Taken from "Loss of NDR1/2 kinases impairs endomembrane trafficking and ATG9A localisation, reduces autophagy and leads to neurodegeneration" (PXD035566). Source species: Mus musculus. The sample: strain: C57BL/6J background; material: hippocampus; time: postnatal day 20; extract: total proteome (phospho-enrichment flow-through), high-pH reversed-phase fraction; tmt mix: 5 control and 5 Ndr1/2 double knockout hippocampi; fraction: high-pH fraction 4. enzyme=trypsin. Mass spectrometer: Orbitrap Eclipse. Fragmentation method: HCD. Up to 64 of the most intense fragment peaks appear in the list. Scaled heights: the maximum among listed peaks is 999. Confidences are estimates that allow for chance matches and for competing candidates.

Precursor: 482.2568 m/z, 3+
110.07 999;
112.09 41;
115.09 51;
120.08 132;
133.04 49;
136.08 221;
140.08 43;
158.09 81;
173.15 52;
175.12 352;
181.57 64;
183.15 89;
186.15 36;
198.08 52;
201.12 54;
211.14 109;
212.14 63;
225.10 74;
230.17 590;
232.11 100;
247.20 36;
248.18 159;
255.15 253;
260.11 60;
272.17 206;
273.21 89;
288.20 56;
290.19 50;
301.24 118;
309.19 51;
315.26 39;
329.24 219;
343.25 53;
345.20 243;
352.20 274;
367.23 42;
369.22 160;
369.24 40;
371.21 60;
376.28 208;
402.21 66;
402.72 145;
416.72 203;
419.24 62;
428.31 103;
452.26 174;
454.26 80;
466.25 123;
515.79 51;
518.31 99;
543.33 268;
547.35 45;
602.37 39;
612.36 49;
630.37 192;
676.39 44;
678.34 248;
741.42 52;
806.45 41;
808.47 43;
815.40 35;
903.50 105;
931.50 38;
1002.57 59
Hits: {"[TMT6plex]-VVN[Deamidated]SHC[Carbamidomethyl]VFPR": "very high"}
Modifications: a TMT 6/10/11-plex tag on the N-terminus, deamidation on N3 and carbamidomethylation on C6
Calculated monoisotopic mass: 1443.7496 Da
Share of listed intensity explained: 55%
Bond coverage: 9 of 9
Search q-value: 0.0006
Observed mass: 1443.749 Da
Labelled peaks: 175.12 (y1+) | 272.17 (y2+) | 419.24 (y3+) | 518.31 (y4+) | 678.34 (y5+) | 815.40 (y6+) | 329.24 (b1+) | 428.31 (b2+) | 543.33 (b3+) | 630.37 (b4+) | 158.09 (y1-NH3+) | 255.15 (y2-NH3+) | 402.21 (y3-NH3+) | 612.36 (b4-H2O+) | 301.24 (a1+) | 602.37 (a4+) | 225.10 (int(SH)) | 232.11 (int(C[Carbamidomethyl]V-CO)) | 260.11 (int(C[Carbamidomethyl]V)) | 110.07 (immonium H) | 112.09 (immonium R-NH3) | 120.08 (immonium F) | 133.04 (immonium C(cam)) | 230.17 (tag ion)